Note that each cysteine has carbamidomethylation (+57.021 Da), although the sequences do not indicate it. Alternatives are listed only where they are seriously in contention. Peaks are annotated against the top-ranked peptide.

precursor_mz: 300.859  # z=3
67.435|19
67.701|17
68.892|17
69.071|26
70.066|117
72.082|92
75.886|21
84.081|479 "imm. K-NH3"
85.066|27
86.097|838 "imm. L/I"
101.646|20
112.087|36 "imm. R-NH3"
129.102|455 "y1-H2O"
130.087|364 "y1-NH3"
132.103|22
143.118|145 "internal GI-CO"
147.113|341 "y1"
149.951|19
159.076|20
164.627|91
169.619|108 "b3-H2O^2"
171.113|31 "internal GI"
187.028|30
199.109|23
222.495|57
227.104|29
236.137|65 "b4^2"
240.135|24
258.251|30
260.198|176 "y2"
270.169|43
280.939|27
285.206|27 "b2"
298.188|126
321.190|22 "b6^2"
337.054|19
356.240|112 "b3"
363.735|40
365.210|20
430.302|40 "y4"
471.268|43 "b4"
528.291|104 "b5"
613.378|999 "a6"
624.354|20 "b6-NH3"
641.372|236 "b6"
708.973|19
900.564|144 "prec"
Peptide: RKADGIIK (99%)
Mods: none | Elemental formula: C39H73N13O11 | Share of listed intensity explained: 83% | Cleavages seen: 6 of 7 | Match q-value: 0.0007 | Observed mass: 899.555 Da | Order not shown by the fragments: R1-K2

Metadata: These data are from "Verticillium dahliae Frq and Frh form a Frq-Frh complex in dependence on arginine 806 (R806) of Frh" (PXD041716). Taxon: Verticillium dahliae JR2. The sample: strain: JR2; material: mycelium; medium: simulated xylem medium; time: 2 days; extract: GFP pull-down eluate. Digestion enzyme: trypsin. The spectra were recorded on Q Exactive HF. Multiply charged fragments may be listed at their singly charged m/z, since the data were charge-deconvoluted.